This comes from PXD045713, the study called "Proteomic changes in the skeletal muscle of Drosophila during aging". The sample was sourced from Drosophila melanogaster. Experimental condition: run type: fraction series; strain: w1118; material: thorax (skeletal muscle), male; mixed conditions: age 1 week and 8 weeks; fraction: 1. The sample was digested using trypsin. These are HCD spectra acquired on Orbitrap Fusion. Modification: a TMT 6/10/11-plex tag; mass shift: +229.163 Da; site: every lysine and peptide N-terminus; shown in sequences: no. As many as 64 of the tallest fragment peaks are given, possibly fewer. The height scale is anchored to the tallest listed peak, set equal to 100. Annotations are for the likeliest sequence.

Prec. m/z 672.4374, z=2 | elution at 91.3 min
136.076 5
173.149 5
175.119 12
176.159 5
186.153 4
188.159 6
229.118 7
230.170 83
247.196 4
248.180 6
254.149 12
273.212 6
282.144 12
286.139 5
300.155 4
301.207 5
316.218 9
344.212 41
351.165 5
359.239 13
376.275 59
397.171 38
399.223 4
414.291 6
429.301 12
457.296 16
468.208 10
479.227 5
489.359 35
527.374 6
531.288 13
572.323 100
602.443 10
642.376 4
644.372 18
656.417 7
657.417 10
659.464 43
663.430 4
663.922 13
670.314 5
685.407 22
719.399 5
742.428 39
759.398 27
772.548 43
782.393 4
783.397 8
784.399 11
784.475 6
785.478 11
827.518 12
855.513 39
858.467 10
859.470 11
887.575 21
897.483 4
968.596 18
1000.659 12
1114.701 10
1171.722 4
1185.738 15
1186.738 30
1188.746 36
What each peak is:
* 376.275 = y1
* 489.359 = y2
* 602.443 = y3
* 659.464 = y4
* 772.548 = y5
* 887.575 = y6
* 1000.659 = y7
* 344.212 = b1
* 457.296 = b2
* 572.323 = b3
* 685.407 = b4
* 742.428 = b5
* 855.513 = b6
* 968.596 = b7
* 316.218 = a1
* 429.301 = a2
* 657.417 = a4
* 827.518 = a6
* 663.430 = precursor-H2O 2+
* 663.922 = precursor-NH3 2+
* 229.118 = int. LD
* 286.139 = int. DIG
* 399.223 = int. LDIG
* 230.170 = intact tag
Putative peptide: NLDIGIIK (very high)
PTMs: only the fixed ones
Explained intensity: 62%
Bonds covered: 7 of 7
Measured neutral mass: 1342.860 Da
Residues the ladder does not order: none